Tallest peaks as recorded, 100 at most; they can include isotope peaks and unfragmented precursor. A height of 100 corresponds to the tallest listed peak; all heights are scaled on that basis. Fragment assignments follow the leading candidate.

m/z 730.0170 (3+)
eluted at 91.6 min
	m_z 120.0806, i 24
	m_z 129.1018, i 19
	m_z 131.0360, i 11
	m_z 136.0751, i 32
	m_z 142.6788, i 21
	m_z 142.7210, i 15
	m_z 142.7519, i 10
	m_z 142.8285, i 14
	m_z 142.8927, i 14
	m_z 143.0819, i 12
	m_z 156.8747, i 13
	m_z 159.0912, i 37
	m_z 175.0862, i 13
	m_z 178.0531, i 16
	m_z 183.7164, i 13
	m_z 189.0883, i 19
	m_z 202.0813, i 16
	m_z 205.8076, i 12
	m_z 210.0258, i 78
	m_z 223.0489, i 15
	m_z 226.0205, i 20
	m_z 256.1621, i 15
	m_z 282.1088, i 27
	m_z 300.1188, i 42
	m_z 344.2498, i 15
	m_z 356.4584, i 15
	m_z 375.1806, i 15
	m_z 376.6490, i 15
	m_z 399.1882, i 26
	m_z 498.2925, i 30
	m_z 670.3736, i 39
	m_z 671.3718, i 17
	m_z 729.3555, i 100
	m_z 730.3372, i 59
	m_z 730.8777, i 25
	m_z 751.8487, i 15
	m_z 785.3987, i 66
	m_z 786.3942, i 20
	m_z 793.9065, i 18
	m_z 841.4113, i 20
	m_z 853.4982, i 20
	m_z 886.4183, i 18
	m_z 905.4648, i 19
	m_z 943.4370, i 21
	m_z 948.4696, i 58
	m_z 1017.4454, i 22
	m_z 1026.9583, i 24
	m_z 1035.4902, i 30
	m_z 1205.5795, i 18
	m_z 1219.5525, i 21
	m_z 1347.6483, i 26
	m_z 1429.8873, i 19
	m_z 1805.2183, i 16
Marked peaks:
  256.1621 y2 +AR(+10.01)
  498.2925 y4 +LE
  670.3736 y6 +TA
  785.3987 y7 +D
  948.4696 y8 +Y
  1035.4902 y9 +S
  1347.6483 y12 +PNT
  886.4183 y16^2
  841.4113 b8
  300.1188 b3-H2O
  399.1882 b4-H2O
  189.0883 a2
  136.0751 imm. Y
  671.3718 y6 13C
Likeliest peptide: DTTVISHSPNTSYDTALEAR(+10.01) (highly likely, 90%)
Molecular formula: C85[13C]6H144N22[15N]4O36 | Calculated mass: 2187.0319 Da | Bond coverage: 8 of 19 | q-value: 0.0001 | Taxon: Homo sapiens | Order taken from the database: D1-V4, I5-S8, P9-T11, T15-A16, L17-E18, A19-R20

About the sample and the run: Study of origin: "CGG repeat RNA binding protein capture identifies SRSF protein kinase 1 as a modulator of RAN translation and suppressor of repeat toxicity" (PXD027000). The sample analysed here came from Homo sapiens. The study captures proteins bound to CGG repeat RNA inside cells to find regulators of repeat-associated non-AUG (RAN) translation in FXTAS. HEK293T cells were SILAC-labelled, with light cells expressing a PP7-tagged AUG-nLuc control RNA, medium cells a CGG100 repeat RNA and heavy cells a GGGGCC70 repeat RNA. Tagged RNAs were pulled down via FLAG-tagged PP7 coat protein under basal conditions or after thapsigargin-induced stress, in two independent experiments. Sample details: strain: HEK293T; material: cells; extract: FLAG pull-down of PP7-tagged RNA. Digestion: trypsin. Mass spectrometer: Orbitrap Fusion. Fragmentation method: HCD.